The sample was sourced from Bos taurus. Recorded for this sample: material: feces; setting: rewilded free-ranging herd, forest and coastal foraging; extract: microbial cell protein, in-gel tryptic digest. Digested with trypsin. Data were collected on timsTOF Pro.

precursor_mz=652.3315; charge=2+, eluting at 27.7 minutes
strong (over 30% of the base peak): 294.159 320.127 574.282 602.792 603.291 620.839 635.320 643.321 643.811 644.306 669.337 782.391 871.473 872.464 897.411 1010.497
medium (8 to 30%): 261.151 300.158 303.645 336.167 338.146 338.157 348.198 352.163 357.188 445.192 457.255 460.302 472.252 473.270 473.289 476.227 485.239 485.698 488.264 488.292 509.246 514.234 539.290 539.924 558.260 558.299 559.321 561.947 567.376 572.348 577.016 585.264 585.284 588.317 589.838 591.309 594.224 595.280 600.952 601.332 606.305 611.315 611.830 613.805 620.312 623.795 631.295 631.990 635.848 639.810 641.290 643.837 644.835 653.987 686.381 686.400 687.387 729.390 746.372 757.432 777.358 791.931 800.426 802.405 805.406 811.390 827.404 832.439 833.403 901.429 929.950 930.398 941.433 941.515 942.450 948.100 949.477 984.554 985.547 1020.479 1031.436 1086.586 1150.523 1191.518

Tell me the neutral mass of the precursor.
1302.648 Da [(m/z − 1.00728) × 2].

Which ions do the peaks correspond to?
b3: 294.16
y4-18: 357.19
y5: 472.25
y10(2+): 574.28
y11(2+): 602.79
y11(2+)+i: 603.29
y6: 635.32
p-18(2+): 643.32
p-17(2+): 643.81
b6: 669.34
y7: 782.39
y8: 897.41
y9: 1010.50

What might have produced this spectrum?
{"VGHLDFYPNGGK": 0.90}

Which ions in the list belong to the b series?
b3 and b6.

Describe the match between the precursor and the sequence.
From the calculated m/z, 652.3251, an error of +9.8 ppm follows.

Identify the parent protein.
Pancreatic lipase-related protein 2 (PNLIPRP2, A5PK46), residues 240 to 251.